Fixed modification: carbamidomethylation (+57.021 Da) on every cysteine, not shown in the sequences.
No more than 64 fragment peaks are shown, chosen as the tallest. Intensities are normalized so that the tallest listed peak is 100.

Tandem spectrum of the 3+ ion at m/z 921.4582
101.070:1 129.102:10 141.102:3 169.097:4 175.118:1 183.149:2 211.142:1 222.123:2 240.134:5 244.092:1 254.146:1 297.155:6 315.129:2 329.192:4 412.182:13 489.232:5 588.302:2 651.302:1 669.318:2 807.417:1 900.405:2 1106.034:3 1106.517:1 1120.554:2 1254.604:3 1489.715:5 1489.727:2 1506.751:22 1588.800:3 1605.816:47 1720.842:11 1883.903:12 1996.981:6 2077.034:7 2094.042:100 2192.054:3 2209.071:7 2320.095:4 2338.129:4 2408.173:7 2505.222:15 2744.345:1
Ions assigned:
175.118  y1
329.192  y3
1506.751  y16
1605.816  y17
1720.842  y18
1883.903  y19
1996.981  y20
2094.042  y21
2209.071  y22
2408.173  y24
2505.222  y25
669.318  b6
807.417  y8-17
1120.554  y12-17
1489.727  y16-17
1588.800  y17-17
2192.054  y22-17
2320.095  y23-17
240.134  b2-18
169.097  b3-18^2
651.302  b6-18
183.149  internal PL-28
211.142  internal PL
244.092  internal QD
297.155  internal PAQ
315.129  internal AQD
412.182  internal PAQD
489.232  internal DPLY
588.302  internal PLYDV
101.070  imm Q
What it could be: {"EKPAQDPLYDVPNASGGQAGGPQRPGR": 0.90}
Modified residues: none
Elemental formula: C117H184N38O40
Theoretical neutral mass: 2761.3532 Da
Precursor error: -0.2 ppm
Share of listed intensity explained: 88%
Bond coverage: 11 of 26
Residues the ladder does not order: E1-K2, A4-Q5, P12-R24, P25-G26

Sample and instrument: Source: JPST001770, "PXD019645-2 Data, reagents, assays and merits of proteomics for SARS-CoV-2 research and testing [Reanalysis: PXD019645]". Cell line proteomes, deep-scale with peptide fractionation; LC-MS/MS on an Orbitrap Fusion Lumos; reanalysed with MaxQuant. Enzyme used for proteolysis: trypsin. Spectra from Orbitrap Fusion Lumos.